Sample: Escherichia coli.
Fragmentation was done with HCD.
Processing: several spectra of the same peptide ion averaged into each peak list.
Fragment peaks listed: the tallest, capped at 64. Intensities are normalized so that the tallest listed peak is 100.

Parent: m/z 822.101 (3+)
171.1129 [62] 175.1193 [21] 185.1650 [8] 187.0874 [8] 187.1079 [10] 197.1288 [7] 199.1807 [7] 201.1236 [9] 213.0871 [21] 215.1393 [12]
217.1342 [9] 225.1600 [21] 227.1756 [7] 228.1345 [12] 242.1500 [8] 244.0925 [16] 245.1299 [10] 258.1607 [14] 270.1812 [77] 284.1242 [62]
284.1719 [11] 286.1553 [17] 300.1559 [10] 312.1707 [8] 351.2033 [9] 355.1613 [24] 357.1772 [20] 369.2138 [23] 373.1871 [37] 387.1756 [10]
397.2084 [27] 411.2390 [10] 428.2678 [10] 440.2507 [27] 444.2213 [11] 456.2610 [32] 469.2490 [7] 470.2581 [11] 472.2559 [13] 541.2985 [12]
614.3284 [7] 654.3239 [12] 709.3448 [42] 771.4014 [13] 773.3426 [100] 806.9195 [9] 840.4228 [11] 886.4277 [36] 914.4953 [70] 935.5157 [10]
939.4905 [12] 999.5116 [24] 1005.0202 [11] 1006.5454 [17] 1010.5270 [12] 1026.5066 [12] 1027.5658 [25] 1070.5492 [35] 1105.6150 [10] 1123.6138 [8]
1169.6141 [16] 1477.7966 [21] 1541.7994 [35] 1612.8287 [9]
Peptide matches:
- GIVWPDAIAPFQVAILPMNM(+15.99)HK 60%
- GIVWPDAIAPFQVAILPM(+15.99)NMHK 40%
The site of the modification is ambiguous.
Protein match: Proline--tRNA ligase (proS, P16659) | Location: 464-485 | Taxon: Escherichia coli
Ion assignments under the best match: 773.3426: y6, 270.1812: b3, 284.1242: int(PDA), 171.1129: b2, 709.3448: y6-CH4SO, 373.1871: int(PFQ), 886.4277: y7, 1541.7994: y13, 1070.5492: y9, 456.2610: b4, 397.2084: int(PDAI), 999.5116: y8, 1477.7966: y13-CH4SO, 1006.5454: y9-CH4SO, 1169.6141: y10, 472.2559: int(PFQV), 771.4014: y13²⁺, 444.2213: int(APFQ), 1005.0202: y18²⁺, 284.1719: y2, 387.1756: y6²⁺, 935.5157: y8-CH4SO, 300.1559: int(DAI), 428.2678: a4, 1105.6150: y10-CH4SO, 1612.8287: y14, 806.9195: y14²⁺